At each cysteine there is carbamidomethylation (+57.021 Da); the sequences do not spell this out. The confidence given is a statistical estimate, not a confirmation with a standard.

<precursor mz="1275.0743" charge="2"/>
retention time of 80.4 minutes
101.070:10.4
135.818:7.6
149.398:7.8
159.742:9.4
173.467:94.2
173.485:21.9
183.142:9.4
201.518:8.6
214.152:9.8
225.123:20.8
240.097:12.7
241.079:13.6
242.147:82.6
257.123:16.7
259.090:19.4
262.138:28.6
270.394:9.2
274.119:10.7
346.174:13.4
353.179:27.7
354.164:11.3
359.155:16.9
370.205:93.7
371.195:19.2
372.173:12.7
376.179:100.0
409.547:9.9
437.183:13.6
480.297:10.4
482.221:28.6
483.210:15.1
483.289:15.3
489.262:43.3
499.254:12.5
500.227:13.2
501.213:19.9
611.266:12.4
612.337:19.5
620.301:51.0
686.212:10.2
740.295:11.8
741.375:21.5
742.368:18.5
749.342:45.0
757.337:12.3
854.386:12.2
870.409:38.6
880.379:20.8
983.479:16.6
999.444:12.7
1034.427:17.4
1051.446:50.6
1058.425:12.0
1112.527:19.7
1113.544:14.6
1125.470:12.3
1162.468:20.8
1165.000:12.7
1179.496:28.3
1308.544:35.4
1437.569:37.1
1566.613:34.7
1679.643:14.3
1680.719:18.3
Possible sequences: {"IQQLEEELEEEQGNMEMINDK": "firm"}
Modified residues: none
Molecular formula: C104H169N27O43S2
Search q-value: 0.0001
Protein: Myosin-11-like isoform X1 (ROHU_015601, A0A498NNZ3)
Protein positions: 1614-1634
Assignments: 262.138 -> y2, 376.179 -> y3, 489.262 -> y4, 620.301 -> y5, 749.342 -> y6, 880.379 -> y7, 1051.446 -> y9, 1179.496 -> y10, 1308.544 -> y11, 1437.569 -> y12, 1566.613 -> y13, 242.147 -> b2, 370.205 -> b3, 483.289 -> b4, 612.337 -> b5, 741.375 -> b6, 870.409 -> b7, 1112.527 -> b9, 359.155 -> y3-NH3, 1034.427 -> y9-NH3, 1162.468 -> y10-NH3, 225.123 -> b2-NH3, 353.179 -> b3-NH3, 214.152 -> a2, 241.079 -> int EE-H2O, 257.123 -> int QQ, 259.090 -> int EE, 354.164 -> int LEE-H2O, 372.173 -> int LEE, 500.227 -> int QLEE, 501.213 -> int LEEE, 101.070 -> imm Q

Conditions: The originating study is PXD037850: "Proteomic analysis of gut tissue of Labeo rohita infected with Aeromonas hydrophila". The analysed material came from Labeo rohita. The sample: material: intestine tissue; treatment: vehicle (PBS injection); time: 48 hours post infection. Cleavage enzyme: trypsin. The mass spectrometer used was Orbitrap Fusion, with HCD as the fragmentation method.